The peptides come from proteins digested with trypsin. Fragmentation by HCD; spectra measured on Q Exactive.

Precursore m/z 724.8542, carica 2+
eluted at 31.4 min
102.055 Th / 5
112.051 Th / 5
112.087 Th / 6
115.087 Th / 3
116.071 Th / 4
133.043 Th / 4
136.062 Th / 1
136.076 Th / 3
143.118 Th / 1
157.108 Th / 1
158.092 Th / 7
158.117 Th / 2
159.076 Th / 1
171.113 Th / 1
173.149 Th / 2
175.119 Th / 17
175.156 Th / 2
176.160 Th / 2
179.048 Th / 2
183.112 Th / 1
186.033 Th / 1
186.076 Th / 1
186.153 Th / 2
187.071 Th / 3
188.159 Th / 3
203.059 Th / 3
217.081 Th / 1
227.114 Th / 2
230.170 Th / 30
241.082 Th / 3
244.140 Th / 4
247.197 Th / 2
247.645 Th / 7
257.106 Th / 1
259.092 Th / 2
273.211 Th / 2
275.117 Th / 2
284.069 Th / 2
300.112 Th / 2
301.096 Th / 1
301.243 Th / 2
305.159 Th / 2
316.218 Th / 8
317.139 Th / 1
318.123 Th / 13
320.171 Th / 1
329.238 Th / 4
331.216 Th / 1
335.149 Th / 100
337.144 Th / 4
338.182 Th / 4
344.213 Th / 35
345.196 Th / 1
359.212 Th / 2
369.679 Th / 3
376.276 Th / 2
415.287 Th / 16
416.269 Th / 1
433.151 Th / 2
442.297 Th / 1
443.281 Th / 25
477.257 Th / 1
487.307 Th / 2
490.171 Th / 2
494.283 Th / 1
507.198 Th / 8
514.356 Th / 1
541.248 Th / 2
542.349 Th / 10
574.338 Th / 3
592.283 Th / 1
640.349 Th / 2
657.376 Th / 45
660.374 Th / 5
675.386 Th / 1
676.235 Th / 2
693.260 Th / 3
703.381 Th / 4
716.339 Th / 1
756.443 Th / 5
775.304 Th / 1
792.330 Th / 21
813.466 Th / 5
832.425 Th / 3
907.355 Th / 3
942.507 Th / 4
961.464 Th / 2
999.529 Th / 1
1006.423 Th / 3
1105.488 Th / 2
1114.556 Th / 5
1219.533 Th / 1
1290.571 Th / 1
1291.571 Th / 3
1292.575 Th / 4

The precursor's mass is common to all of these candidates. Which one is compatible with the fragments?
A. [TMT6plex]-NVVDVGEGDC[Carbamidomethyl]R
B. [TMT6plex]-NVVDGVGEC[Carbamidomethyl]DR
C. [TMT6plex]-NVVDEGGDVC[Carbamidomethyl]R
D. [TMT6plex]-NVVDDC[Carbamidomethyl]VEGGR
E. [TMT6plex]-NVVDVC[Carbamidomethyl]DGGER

Candidate A.

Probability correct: 0.99
What each peak is:
102.055	imm E
112.087	imm R-NH3
133.043	imm C(cam)
157.108	y1-H2O
158.092	y1-NH3
159.076	GE-CO internal
175.119	y1
187.071	GE internal
230.170	whole tag
316.218	a1
317.139	y2-H2O
318.123	y2-NH3
335.149	y2
344.213	b1
415.287	a2
433.151	y3-NH3
443.281	b2
490.171	y4-NH3
507.198	y4
514.356	a3
542.349	b3
640.349	b4-NH3
657.376	b4
676.235	y6-NH3
693.260	y6
716.339	parent-NH3++
756.443	b5
775.304	y7-NH3
792.330	y7
813.466	b6
907.355	y8
942.507	b7
999.529	b8
1006.423	y9
1105.488	y10
1114.556	b9